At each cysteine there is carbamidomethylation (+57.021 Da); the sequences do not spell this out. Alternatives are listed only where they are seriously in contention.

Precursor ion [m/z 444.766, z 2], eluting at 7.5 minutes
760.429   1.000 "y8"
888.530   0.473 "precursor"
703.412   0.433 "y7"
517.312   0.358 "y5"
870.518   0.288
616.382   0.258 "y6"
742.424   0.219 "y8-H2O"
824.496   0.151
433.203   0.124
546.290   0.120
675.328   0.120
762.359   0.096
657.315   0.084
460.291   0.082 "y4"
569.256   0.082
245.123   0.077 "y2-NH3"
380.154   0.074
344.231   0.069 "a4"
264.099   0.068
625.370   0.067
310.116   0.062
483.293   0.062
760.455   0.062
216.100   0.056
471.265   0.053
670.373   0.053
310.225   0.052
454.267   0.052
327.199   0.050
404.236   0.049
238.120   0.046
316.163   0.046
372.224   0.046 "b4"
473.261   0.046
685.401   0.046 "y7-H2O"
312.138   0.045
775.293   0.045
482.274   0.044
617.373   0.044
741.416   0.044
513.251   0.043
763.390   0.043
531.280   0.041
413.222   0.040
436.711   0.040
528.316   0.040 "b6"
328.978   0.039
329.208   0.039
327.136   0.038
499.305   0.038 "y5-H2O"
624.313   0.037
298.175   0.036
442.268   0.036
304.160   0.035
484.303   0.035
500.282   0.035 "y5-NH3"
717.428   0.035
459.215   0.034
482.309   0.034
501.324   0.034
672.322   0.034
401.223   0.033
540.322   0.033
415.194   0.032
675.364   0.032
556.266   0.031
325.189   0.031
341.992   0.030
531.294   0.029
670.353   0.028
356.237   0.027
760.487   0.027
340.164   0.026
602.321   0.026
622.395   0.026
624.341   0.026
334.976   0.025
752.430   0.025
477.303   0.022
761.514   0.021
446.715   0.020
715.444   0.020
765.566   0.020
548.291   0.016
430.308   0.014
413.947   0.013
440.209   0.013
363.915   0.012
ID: KGSVGVVSR [confident]
Modified residues: none | Chemical formula: C37H69N13O12 | Calculated monoisotopic mass: 887.5189 Da | Protein: Succinate--CoA ligase [ADP-forming] subunit alpha (sucD, Q57AX3) | Taxon: Brucella abortus | Stretches of unproven order: V7-R9

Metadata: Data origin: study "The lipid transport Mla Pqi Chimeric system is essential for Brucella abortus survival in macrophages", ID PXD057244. Organism of origin: Brucella abortus. Recorded for this sample: material: cell lysate; extract: Strep-tag affinity pull-down of MpcA (MagStrep XT beads). Digestion was done with trypsin. Source instrument: timsTOF Pro.